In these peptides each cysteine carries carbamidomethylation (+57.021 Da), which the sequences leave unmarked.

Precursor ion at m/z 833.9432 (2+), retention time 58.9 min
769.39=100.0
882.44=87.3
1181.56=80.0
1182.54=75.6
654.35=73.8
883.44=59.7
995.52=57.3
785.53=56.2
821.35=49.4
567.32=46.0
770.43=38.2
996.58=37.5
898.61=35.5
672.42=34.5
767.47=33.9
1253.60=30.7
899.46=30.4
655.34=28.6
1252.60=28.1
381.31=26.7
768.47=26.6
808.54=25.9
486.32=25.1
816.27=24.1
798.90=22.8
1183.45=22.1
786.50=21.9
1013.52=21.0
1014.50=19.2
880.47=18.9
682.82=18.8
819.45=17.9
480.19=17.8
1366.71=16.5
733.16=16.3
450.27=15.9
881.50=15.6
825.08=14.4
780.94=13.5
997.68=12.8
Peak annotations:
381.31 → y3 +M(+15.99)SK
480.19 → y4 +V
567.32 → y5 +S
654.35 → y6 +S
769.39 → y7 +D
882.44 → y8 +I
995.52 → y9 +I
1181.56 → y11 +GE
1252.60 → y12 +A
733.16 → y14 2+ +VL
486.32 → b5
672.42 → b7 +GE
785.53 → b8 +I
898.61 → b9 +I
1013.52 → b10 +D
767.47 → b8-H2O
880.47 → b9-H2O
825.08 → prec-H2O 2+
655.34 → y6 isotope
770.43 → y7 isotope
786.50 → b8 isotope
883.44 → y8 isotope
996.58 → y9 isotope
Proposed peptide: TTVLAGEIIDSSVM(+15.99)SK (confidence 0.99)
Modifications: oxidation on M14
Mass error: +13.4 ppm
Bond coverage: 10 of 15
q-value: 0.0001
Order not fixed by the main ion series: V3-L4, G6-E7, M14-K16

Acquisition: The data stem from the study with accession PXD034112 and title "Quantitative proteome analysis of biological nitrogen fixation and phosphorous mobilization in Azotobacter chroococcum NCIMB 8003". Sample details: organism: Azotobacter chroococcum; strain: NCIMB 8003; material: cells. Peptides were produced with trypsin as the protease. Fragment spectra were generated by CID and measured on Orbitrap Fusion. Low-resolution MS/MS; allow 0.5 m/z on fragment masses.